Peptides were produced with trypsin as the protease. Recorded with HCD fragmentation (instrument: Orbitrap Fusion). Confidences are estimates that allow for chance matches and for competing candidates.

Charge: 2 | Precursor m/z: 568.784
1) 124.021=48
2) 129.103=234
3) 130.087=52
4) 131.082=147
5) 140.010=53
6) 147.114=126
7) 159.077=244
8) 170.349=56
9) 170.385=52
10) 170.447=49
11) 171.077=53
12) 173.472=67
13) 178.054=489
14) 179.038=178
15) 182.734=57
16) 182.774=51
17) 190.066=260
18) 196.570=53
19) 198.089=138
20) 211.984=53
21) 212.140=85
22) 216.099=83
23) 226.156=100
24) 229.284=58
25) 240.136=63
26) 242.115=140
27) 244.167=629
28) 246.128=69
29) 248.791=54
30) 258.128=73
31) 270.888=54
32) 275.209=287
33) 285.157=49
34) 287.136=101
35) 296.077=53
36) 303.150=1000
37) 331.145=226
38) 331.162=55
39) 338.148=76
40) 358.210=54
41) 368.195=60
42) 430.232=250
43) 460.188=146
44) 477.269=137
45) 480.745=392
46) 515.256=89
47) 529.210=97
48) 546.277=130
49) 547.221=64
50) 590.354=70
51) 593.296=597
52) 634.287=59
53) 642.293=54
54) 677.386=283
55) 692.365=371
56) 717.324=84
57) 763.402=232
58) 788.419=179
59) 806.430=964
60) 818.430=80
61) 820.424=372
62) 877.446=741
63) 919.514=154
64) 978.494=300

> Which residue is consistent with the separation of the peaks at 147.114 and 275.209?
The gap is 128.095, which matches lysine (K), residue mass 128.095.

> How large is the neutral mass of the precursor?
Multiplying (m/z − 1.00728) by 2 gives a neutral mass of 1135.553 Da.

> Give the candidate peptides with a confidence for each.
[+57.0215]-C[+57.0215]IESISDKK, 90%

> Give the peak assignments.
303.150 (a(2)), 806.430 (y(7)), 275.209 (y(2)), 677.386 (y(6)), 190.066 (a(1)), 129.103 (y(1)-H2O), 331.145 (b(2)), 788.419 (y(7)-H2O), 919.514 (y(8)), 460.188 (b(3)), 477.269 (y(4)), 147.114 (y(1)), 529.210 (b(4)-H2O), 590.354 (y(5)), 547.221 (b(4)), 331.162 (internal SDK), 642.293 (b(5)-H2O), 130.087 (y(1)-NH3)

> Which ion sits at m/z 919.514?
m/z 919.514 is identified as y(8), representing the last 8 residues (IESISDKK), charge 1+.

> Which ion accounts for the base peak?
For m/z 303.150, the assignment is a(2): the first 2 residues (CI), charge 1+, minus CO.

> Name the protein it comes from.
Similar to NADH oxidase (kustd1906, Q1PZY3, Kuenenia stuttgartiensis), residues 366 to 374 (shared; other genes: 2).

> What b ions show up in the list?
b2, b3 and b4.